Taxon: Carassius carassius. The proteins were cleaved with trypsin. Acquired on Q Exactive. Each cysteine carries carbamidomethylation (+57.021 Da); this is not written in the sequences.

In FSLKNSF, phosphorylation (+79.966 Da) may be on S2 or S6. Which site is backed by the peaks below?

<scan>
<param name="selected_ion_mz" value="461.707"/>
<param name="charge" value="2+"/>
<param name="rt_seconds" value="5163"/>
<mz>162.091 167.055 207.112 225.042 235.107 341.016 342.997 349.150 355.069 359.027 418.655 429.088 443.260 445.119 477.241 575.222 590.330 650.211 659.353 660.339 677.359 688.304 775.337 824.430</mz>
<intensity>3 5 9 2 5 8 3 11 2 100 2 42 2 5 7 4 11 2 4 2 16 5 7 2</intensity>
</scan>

Modification at S6 explains y4+ at 575.222 and y5+ at 688.304; modification at S2 does not. It is on S6, making the peptide FSLKNS(ph)F.

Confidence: 0.99
Assigned peaks:
207.11	a2+
235.11	b2+
349.15	y3-H3PO4+
443.26	int(SLKN)
477.24	y4-H3PO4+
575.22	y4+
590.33	b5+
659.35	b6-H3PO4+
677.36	y6-H3PO4+
688.30	y5+
775.34	y6+